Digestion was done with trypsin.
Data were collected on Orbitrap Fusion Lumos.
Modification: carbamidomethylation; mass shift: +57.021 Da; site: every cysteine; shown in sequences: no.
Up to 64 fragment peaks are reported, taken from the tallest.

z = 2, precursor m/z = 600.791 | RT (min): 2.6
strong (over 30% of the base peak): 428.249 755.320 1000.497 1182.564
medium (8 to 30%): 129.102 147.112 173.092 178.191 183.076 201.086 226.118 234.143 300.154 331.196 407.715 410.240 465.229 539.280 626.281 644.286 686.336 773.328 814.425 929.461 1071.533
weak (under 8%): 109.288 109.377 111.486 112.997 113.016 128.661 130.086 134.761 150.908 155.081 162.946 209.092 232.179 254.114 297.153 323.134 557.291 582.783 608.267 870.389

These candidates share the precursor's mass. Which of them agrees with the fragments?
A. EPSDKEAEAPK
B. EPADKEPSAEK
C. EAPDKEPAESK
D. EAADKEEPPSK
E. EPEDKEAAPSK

Answer: D, EAADKEEPPSK. Matching the b and y ions to the spectrum gives 2 for A, 2 for B, 5 for C, 16 for D and 5 for E.

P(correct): 99%
Ions assigned: 129.102: y1-H2O, 130.086: y1-NH3, 147.112: y1, 173.092: a2, 183.076: b2-H2O, 201.086: b2, 234.143: y2, 254.114: b3-H2O, 331.196: y3, 407.715: y7^2+, 410.240: y4-H2O, 428.249: y4, 465.229: y8^2+, 539.280: y5-H2O, 557.291: y5, 626.281: b6-H2O, 644.286: b6, 686.336: y6, 755.320: b7-H2O, 773.328: b7, 814.425: y7, 870.389: b8, 929.461: y8, 1000.497: y9, 1071.533: y10